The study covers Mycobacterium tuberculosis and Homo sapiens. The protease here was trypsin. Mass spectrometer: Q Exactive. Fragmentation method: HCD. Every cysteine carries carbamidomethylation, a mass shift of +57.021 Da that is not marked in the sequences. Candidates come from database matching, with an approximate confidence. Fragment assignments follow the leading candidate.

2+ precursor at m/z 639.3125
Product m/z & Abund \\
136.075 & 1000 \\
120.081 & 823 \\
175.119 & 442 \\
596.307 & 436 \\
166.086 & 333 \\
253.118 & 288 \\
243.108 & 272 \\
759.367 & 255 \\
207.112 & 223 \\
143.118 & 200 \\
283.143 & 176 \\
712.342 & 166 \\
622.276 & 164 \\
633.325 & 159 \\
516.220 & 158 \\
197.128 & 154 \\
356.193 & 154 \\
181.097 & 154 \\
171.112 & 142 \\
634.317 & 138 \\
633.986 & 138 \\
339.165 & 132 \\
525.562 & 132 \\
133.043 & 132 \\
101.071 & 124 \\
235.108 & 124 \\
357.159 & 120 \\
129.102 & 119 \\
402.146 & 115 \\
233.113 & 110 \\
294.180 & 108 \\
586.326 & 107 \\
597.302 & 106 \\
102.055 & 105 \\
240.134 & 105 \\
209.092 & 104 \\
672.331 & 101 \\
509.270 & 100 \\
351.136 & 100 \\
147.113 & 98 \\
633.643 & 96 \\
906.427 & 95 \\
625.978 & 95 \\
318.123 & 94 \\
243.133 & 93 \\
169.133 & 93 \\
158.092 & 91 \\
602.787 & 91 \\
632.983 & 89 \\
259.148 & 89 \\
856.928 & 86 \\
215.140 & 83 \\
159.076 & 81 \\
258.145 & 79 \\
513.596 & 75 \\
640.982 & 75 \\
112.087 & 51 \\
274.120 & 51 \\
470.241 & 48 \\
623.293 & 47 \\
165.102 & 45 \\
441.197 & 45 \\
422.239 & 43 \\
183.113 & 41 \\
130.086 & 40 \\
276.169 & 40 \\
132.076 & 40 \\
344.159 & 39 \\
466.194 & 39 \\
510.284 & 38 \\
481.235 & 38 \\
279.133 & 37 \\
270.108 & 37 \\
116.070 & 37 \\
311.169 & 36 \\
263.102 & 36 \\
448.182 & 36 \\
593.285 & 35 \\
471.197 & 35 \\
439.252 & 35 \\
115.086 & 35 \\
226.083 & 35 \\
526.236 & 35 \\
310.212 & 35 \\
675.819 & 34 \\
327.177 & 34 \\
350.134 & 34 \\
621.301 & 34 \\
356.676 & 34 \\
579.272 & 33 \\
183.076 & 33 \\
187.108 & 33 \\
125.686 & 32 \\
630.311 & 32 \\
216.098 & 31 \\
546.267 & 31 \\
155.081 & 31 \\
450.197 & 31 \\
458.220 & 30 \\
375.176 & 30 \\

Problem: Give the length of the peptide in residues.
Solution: A total of 11 residues.

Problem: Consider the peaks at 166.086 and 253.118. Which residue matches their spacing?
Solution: The step is 87.032; serine (S) has residue mass 87.032 and matches it.

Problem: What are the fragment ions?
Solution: 166.086 [y1] | 253.118 [y2] | 243.108 [b2] | 356.193 [b3] | 516.220 [b4] | 712.342 [b6] | 235.108 [y2-H2O] | 226.083 [b2-NH3] | 339.165 [b3-NH3] | 630.311 [precursor-H2O++] | 310.212 [PVI internal] | 357.159 [CPV internal] | 439.252 [PVIE internal] | 470.241 [LCPV internal] | 101.071 [immonium Q] | 102.055 [immonium E] | 120.081 [immonium F] | 133.043 [immonium C(cam)]

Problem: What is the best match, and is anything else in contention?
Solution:
1) NQLCPVIEASF (prob. 99%)

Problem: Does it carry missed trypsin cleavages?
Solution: No, none.

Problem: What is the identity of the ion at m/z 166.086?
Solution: Assignment for m/z 166.086: y1, i.e. the last residue (F), charge 1+.

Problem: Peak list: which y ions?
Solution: y1 and y2.